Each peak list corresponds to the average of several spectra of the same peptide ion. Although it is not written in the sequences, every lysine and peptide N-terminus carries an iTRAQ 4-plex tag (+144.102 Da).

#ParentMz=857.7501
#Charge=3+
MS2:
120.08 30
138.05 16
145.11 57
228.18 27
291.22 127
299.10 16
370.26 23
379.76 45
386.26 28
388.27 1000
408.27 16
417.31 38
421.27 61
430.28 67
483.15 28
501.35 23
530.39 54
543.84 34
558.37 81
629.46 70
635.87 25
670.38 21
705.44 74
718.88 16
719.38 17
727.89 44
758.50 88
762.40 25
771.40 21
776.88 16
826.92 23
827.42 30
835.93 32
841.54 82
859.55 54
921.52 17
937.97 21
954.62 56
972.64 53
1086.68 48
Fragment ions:
120.08 imm. F
145.11 whole tag
291.22 y1
370.26 y2-H2O
379.76 b4²⁺
388.27 y2
417.31 b1
421.27 b5-H2O²⁺
430.28 b5²⁺
501.35 y3
530.39 b2
543.84 b7²⁺
558.37 y4
629.46 b3
635.87 b9-H3PO4²⁺
705.44 y5
758.50 b4
776.88 b11-H3PO4²⁺
841.54 b5-H2O
859.55 b5
921.52 y7
954.62 b6-H2O
972.64 b6
1086.68 b7
ID: KIVETINS(ph)DS(ph)DSEFGIPK
Confidence: 0.98
PTMs: phosphorylation on S8 and phosphorylation on S10 | Elemental formula: C98[13C]9H177N24[15N]3O41P2 | Share of listed intensity explained: 85% | Protein match: DNA topoisomerase 2-beta (Top2b, Q64511) | Order not fixed by the main ion series: S8-D11, S12-E13

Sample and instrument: The sample comes from Mus musculus. These are HCD spectra.